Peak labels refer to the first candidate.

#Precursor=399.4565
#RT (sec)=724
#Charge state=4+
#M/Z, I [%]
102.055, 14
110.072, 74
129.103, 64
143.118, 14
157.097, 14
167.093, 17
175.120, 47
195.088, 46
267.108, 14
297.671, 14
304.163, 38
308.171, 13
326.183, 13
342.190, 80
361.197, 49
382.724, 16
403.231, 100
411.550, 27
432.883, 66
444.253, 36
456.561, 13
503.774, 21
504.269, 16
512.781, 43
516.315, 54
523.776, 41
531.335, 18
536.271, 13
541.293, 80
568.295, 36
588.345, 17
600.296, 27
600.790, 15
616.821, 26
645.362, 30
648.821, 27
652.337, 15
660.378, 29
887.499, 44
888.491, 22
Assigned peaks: y1 = 175.120 | y10 2+ = 600.296 | y11 2+ = 648.821 | y11 3+ = 432.883 | y12 3+ = 456.561 | y3-NH3 = 326.183 | y10-CH4SO 2+ = 568.295 | y11-CH4SO 2+ = 616.821 | Imm-E = 102.055 | Imm-H = 110.072
Best match: AGVAPEMM[+15.9949]VHRGPAR
Chance of being right: 0.45
Alternative assignments: AGVAPEM[+15.9949]MVHRGPAR - 0.45
The fragments leave the site open.
Neutral mass: 1593.797 Da

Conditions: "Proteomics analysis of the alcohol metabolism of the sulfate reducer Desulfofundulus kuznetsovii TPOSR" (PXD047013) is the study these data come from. Sample origin: Desulfofundulus sp. TPOSR. Experimental condition: strain: TPOSR (DSM 110707); genome: GCF_011393055.1; material: cells; treatment: lactate (20 mM) as electron donor; time: mid-exponential phase. The digest was prepared with trypsin. Tandem mass spectra were obtained on Orbitrap Exploris 480 by means of HCD fragmentation.